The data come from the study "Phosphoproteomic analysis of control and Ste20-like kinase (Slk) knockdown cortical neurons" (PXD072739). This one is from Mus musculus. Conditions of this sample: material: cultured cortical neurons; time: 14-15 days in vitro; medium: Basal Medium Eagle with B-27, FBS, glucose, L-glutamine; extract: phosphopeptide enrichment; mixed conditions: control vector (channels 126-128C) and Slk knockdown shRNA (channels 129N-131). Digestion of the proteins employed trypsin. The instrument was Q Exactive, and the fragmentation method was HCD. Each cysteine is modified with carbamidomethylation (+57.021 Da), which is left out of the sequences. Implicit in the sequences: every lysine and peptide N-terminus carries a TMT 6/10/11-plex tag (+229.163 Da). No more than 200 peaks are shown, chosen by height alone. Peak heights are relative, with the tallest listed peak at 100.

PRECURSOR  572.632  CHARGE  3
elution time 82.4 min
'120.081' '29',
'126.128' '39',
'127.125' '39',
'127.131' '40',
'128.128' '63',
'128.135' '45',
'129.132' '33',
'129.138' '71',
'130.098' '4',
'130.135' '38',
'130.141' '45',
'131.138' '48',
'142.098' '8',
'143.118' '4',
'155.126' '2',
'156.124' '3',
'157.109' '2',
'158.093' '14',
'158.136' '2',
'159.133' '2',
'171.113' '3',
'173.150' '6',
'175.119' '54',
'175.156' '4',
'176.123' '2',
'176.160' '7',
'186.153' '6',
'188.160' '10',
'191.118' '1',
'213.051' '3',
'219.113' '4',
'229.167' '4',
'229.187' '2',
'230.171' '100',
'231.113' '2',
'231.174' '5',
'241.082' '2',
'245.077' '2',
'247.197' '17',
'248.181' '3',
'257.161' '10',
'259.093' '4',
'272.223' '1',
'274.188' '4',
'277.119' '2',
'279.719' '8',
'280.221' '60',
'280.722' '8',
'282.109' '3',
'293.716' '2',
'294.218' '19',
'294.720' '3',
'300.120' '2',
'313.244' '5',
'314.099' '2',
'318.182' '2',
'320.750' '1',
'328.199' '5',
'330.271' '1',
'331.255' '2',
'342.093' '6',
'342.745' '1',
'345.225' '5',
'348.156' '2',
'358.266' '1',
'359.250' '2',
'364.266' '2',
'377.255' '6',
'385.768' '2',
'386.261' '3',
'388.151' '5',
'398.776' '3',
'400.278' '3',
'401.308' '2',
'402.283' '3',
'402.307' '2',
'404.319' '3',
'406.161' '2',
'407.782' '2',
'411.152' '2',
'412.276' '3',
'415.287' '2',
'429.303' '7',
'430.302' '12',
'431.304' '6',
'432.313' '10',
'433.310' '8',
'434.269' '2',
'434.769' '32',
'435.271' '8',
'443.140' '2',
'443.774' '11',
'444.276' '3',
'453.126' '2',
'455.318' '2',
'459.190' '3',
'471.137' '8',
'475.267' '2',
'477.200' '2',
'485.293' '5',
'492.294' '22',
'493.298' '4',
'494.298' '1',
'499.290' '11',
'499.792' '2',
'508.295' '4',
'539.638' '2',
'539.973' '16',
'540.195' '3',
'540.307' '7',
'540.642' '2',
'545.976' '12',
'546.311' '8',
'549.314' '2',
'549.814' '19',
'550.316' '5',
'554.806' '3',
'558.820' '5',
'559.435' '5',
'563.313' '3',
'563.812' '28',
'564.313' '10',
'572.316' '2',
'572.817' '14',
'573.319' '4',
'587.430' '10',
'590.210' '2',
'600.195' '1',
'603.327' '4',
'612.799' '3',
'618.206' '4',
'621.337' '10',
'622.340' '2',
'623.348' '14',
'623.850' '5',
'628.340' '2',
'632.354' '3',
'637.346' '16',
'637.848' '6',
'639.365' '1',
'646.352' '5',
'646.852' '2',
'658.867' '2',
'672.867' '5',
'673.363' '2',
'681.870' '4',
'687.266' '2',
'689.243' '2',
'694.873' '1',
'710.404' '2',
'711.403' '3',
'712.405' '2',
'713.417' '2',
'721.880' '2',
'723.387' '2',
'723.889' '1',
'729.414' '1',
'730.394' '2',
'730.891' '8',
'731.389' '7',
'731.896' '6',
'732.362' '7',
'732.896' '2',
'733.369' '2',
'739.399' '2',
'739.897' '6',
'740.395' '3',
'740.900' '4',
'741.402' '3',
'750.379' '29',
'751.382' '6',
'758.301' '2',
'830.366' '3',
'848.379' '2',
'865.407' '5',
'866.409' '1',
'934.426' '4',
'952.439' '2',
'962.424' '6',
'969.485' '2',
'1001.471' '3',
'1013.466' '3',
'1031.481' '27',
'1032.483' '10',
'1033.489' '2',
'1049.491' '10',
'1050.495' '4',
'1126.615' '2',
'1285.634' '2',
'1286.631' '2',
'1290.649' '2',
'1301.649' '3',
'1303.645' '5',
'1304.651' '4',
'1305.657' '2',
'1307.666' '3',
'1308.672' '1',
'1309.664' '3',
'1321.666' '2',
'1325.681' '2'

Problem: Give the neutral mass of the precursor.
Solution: 1714.874 Da; that is (m/z − 1.00728) times 3.

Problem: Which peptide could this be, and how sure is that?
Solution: KPS[Phospho]DEEFAVR
Certainty: secure

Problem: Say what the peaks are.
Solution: y1+ 175.12, y2+ 274.19, y3+ 345.23, y4+ 492.29, y5+ 621.34, y6+ 750.38, y7+ 865.41, b1+ 587.43, b1++ 294.22, b2++ 342.75, b6++ 612.80, y1-H2O+ 157.11, y1-NH3+ 158.09, y2-NH3+ 257.16, y3-NH3+ 328.20, y4-NH3+ 475.27, y5-H2O+ 603.33, y6-H2O+ 732.36, y7-NH3+ 848.38, y8-H3PO4+ 934.43, y9-H3PO4+ 1031.48, b3-H3PO4++ 377.26, b4-H3PO4++ 434.77, b5-H3PO4++ 499.29, b6-H3PO4+ 1126.62, b6-H3PO4++ 563.81, b7-H3PO4++ 637.35, b8-H3PO4++ 672.87, a1+ 559.44, parent-H3PO4+++ 539.97, int(AV-CO) 143.12, int(AV) 171.11, int(FA-CO) 191.12, int(FA) 219.11, int(EE-H2O) 241.08, int(DE) 245.08, int(EE) 259.09, int(EF) 277.12, int(FAV) 318.18, int(EFA) 348.16, int(EEF-H2O) 388.15, int(EEF) 406.16, int(EEFA) 477.20, imm. F 120.08, cleaved tag 230.17, reporter 126.13, reporter 127.13, reporter 127.13, reporter 128.13, reporter 128.14, reporter 129.13, reporter 129.14, reporter 130.14, reporter 130.14, reporter 131.14, y1+ iso1 176.12, cleaved tag iso1 231.17, b1++ iso1 294.72, b4-H3PO4++ iso1 435.27, y4+ iso1 493.30, y4+ iso2 494.30, b5-H3PO4++ iso1 499.79, parent-H3PO4+++ iso1 540.31, parent-H3PO4+++ iso2 540.64, b6-H3PO4++ iso1 564.31, y5+ iso1 622.34, b7-H3PO4++ iso1 637.85, b8-H3PO4++ iso1 673.36, y6-H2O+ iso1 733.37, y6+ iso1 751.38, y7+ iso1 866.41, y9-H3PO4+ iso1 1032.48, y9-H3PO4+ iso2 1033.49

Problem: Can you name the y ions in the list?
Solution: y1, y2, y3, y4, y5, y6 and y7.

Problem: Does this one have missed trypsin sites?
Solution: No missed sites.

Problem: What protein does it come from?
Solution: Rho guanine nucleotide exchange factor 7 (Arhgef7, Q9ES28), residues 671 to 680.